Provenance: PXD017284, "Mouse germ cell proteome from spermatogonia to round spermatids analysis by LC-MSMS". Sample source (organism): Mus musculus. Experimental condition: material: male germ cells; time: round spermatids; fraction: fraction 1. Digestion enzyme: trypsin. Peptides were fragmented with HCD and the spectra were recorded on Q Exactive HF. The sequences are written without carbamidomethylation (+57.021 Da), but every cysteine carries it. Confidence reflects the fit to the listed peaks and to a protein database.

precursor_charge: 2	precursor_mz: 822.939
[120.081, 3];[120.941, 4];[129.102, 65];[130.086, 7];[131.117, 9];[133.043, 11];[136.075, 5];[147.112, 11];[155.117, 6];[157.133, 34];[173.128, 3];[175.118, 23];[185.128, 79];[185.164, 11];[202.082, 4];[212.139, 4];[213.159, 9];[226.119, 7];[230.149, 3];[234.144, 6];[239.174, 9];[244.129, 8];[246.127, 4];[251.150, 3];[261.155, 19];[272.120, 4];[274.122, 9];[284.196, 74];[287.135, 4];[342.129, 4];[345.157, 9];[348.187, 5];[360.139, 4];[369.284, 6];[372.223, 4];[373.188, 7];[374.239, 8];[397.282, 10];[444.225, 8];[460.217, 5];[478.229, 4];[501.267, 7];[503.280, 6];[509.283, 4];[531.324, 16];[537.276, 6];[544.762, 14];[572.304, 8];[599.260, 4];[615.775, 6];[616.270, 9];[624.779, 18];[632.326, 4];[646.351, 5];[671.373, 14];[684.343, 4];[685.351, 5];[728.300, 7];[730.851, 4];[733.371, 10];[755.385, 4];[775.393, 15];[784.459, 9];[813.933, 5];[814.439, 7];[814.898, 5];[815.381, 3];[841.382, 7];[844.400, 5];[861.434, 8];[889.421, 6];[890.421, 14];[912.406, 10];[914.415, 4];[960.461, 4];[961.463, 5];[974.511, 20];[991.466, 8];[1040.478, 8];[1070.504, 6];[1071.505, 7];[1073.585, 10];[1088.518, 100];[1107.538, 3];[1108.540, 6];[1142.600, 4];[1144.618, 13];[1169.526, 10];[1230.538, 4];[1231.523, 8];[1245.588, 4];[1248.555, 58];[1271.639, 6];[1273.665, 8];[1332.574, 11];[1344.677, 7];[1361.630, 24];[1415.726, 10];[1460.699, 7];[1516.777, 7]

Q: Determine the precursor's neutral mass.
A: Multiplying (m/z − 1.00728) by 2 gives a neutral mass of 1643.863 Da.

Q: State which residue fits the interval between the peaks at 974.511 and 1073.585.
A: Gap 99.074: valine (V), residue mass 99.068.

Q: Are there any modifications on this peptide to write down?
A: No modifications to list.

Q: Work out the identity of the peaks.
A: 129.102 y1-H2O | 130.086 y1-NH3 | 147.112 y1 | 212.139 b2-H2O | 230.149 b2 | 244.129 y2-NH3 | 261.155 y2 | 284.196 internal AVL | 342.129 internal TEE-H2O | 360.139 internal TEE | 372.223 b4 | 374.239 y3 | 501.267 b5 | 503.280 y4 | 572.304 b6 | 632.326 y5 | 671.373 b7 | 684.343 b13-NH3 2+ | 733.371 y6 | 784.459 b8 | 813.933 p-H2O 2+ | 814.439 p-NH3 2+ | 844.400 y7-NH3 | 861.434 y7 | 974.511 y8 | 1073.585 y9 | 1142.600 b11 | 1144.618 y10 | 1271.639 b12 | 1273.665 y11 | 1344.677 y12 | 1415.726 y13 | 1516.777 y14

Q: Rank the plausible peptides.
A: KTAAEAVLQTEELNK
Chance of being right: 0.99

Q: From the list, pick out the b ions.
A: b2, b4, b5, b6, b7, b8, b11 and b12.

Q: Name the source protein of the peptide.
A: Androglobin (Adgb, G3UZ78), residues 1535 to 1549.

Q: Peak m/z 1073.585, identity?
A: The identity of the m/z 1073.585 peak is y9: the last 9 residues (VLQTEELNK), charge 1+.

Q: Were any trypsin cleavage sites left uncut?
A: Yes; the enzyme missed 1, after K1.